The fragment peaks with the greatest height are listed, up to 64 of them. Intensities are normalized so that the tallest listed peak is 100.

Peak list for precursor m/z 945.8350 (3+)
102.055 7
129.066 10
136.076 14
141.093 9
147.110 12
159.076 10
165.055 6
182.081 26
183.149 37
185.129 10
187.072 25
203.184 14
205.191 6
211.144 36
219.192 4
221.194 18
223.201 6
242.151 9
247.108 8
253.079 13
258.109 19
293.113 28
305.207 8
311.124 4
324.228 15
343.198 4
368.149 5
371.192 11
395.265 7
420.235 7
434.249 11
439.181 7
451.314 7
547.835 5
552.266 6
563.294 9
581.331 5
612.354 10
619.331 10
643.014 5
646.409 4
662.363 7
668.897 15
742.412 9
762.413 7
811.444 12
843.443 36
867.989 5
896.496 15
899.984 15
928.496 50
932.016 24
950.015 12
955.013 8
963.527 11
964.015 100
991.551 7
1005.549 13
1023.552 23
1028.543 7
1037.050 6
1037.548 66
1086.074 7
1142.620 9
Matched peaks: 182.081 = y1 +Y, 311.124 = y2 +E, 368.149 = y3 +G, 439.181 = y4 +A, 552.266 = y5 +I, 434.249 = b1 +[+304.2054]-E, 563.294 = b2 +E, 662.363 = b3 +V, 547.835 = b4²⁺ +K[+304.2054], 612.354 = b5²⁺ +E, 668.897 = b6²⁺ +I, 742.412 = b7²⁺ +M[+15.9949], 843.443 = b9²⁺ +SD, 899.984 = b10²⁺ +L, 928.496 = b11²⁺ +G, 964.015 = b12²⁺ +A, 1086.074 = b14²⁺ +FP, 1142.620 = b15²⁺ +I, 293.113 = y2-H2O, 955.013 = b12-H2O²⁺, 1028.543 = b13-H2O²⁺, 129.066 = internal GA, 159.076 = internal GE-CO, 183.149 = internal PI-CO, 185.129 = internal IA, 187.072 = internal GE, 211.144 = internal PI, 242.151 = internal LGA, 258.109 = internal AGE, 324.228 = internal PII, 371.192 = internal IAGE, 395.265 = internal PIIA, 581.331 = internal PIIAGE, 102.055 = imm(E), 136.076 = imm(Y)
Possible peptides:
1. [+304.2054]-EEVK[+304.2054]EIM[+15.9949]SDLGAFPIIAGEY	99%
Modifications: an iTRAQ 8-plex tag on the N-terminus, an iTRAQ 8-plex tag on K4 and oxidation on M7 | Molecular formula: C114[13C]14H203N27[15N]2O40S | Monoisotopic mass: 2834.4873 Da | Precursor error: -1.5 ppm | Explained intensity: 63% | Cleavages seen: 17 of 19 | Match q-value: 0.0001 | From protein: Cathepsin D-like protein (C7M84_021052, A0A423SAG9) | Position in protein: 304-323 | Taxon: Penaeus vannamei | Measured neutral mass: 2834.483 Da | Peptide ends: one end was not made by the enzyme

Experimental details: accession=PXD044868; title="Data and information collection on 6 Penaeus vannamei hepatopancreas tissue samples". The material is from Penaeus vannamei. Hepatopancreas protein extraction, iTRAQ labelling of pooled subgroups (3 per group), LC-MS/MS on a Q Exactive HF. The proteins underwent trypsin digestion. Data were collected on Q Exactive HF.